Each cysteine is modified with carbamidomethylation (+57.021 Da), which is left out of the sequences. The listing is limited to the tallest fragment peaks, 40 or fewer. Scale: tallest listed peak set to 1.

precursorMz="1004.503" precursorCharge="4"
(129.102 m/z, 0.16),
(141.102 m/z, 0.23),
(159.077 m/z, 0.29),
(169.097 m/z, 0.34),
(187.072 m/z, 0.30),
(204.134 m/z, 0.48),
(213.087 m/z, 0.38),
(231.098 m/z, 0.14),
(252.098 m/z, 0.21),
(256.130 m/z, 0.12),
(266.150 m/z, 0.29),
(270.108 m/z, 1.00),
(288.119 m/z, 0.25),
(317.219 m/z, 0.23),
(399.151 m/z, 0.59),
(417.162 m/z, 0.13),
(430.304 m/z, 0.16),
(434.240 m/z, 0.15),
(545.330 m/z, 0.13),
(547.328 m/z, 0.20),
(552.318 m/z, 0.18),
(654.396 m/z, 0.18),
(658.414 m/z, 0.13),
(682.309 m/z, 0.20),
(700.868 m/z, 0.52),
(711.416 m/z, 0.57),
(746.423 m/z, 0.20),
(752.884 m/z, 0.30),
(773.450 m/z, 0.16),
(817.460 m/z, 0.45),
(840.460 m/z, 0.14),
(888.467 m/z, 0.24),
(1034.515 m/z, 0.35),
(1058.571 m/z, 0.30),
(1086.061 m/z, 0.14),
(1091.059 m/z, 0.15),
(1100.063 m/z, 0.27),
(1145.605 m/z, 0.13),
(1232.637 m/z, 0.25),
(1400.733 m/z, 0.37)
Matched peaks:
b3-H2O: 270.108
b4-H2O: 399.151
y14 2+: 700.868
y2: 204.134
internal TE-H2O: 213.087
y14: 1400.733
b11: 1034.515
internal PA: 169.097
y10: 1058.571
b2: 187.072
a2: 159.077
internal PPA: 266.150
b3: 288.119
y12: 1232.637
y8: 888.467
y3: 317.219
internal PA-CO: 141.102
b7: 682.309
internal PPAPAL: 547.328
internal PALAQA: 552.318
y4: 430.304
y1-H2O: 129.102
internal PPAPA: 434.240
internal TE: 231.098
b4: 417.162
y5: 545.330
y11: 1145.605
y6: 658.414
internal APS: 256.130
Best match: DATEPPAPALAQAPSMESRPPAQTSLPASSGLDDLDLLGK
Estimated probability: 90%
Modified residues: none | Explained intensity: 75% | Backbone bonds with an ion: 15 of 39 | Organism: Homo sapiens | Neutral mass: 4013.983 Da | Residues whose order the peaks leave open: D1-A2, P5-A7, P8-A11, Q12-L26, P27-A28, G31-L32, G39-K40

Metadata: Source organism: Homo sapiens. Acquired with HCD fragmentation.